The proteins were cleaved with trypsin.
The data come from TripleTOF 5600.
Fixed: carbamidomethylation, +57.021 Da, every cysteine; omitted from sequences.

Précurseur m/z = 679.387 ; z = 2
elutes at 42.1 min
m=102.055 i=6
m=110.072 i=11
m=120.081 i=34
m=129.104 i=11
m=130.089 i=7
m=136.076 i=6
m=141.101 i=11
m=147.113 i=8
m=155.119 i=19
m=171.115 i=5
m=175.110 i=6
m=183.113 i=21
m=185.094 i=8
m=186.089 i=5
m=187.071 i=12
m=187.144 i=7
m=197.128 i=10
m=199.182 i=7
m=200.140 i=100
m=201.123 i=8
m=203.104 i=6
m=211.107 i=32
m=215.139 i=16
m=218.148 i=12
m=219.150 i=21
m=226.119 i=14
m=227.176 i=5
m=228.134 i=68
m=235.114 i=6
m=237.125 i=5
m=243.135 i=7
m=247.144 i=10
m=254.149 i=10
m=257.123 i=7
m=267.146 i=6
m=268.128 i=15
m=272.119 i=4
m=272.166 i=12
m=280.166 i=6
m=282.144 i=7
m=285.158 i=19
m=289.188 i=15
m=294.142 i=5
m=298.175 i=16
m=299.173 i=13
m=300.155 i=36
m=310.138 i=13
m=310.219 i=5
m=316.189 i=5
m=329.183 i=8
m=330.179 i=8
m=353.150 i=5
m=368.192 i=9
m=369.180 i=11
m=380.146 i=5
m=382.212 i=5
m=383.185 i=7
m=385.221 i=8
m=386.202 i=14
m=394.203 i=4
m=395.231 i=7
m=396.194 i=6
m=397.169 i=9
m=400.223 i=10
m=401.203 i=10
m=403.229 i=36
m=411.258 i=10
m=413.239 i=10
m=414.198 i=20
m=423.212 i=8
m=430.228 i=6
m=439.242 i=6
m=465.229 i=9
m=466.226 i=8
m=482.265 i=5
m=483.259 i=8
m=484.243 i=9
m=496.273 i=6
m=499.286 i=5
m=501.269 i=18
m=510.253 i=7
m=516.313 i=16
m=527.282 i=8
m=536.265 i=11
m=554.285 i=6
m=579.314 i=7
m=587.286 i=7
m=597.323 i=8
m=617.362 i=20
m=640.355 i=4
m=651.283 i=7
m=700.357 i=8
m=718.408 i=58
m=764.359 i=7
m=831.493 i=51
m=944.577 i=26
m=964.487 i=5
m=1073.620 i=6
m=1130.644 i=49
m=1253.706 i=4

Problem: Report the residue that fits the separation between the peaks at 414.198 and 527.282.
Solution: A gap of 113.084 fits leucine or isoleucine (L/I), residue mass 113.084.

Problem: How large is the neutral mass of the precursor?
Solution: It comes to 1356.759 Da, via (m/z − 1.00728) × 2.

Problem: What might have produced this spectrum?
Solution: NLGELITTLNAAK
Probability: 99%

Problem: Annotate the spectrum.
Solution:
ion	m/z
a2	200.140
b2	228.134
y7	718.408
y8	831.493
y11	1130.644
y4	403.229
int(LGE)	300.155
b2-NH3	211.107
y9	944.577
y6	617.362
b4	414.198
b3	285.158
int(IT)	215.139
y5	516.313
int(ITT-H2O)	298.175
y3	289.188
b3-NH3	268.128
y4-NH3	386.202
int(LNA)	299.173
y2	218.148
int(GE)	187.071
y1-H2O	129.104
int(LGEL)	413.239
int(IT-H2O)	197.128
b4-NH3	397.169
y2-NH3	201.123
b5	527.282
y1	147.113
y4-H2O	385.221
int(TLN)	329.183
int(NAA)	257.123
int(LI-CO)	199.182
b5-NH3	510.253
int(LGE-H2O)	282.144
int(EL)	243.135
int(IT-CO)	187.144
imm E	102.055
y10	1073.620
int(TT)	203.104
int(TTLN)	430.228
b3-H2O	267.146
int(ITT)	316.189
int(LI)	227.176
int(NA)	186.089
y5-NH3	499.286

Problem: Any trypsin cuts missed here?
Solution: It has none.

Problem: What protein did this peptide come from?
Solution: Triosephosphate isomerase (TPI1, P00939), residues 21 to 33.

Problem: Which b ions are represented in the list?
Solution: b2, b3, b4 and b5.